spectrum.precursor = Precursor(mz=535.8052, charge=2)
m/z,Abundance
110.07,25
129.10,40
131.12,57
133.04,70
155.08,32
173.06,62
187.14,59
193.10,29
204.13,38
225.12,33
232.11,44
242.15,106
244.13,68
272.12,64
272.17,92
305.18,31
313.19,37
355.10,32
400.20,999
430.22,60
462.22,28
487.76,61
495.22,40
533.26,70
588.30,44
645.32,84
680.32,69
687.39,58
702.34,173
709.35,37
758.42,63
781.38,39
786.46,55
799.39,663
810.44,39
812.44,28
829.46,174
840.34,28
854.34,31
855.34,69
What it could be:
1. LQAAGNAVK(+43.01)R, probability 0.40
Precursor neutral mass: 1069.596 Da
Peak annotations:
y6: 687.39
y7: 758.42
y8: 829.46
b2: 242.15
b3: 313.19
b2-NH3: 225.12

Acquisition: The sample was prepared from Homo sapiens. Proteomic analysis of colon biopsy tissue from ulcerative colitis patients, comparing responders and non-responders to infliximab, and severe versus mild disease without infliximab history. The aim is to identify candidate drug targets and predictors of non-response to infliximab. Conditions of this sample: material: colon biopsy tissue; clinical group: severe ulcerative colitis; treatment: none (no infliximab history). Digestion enzyme: trypsin. Instrument: Orbitrap Exploris 480; fragmentation: HCD.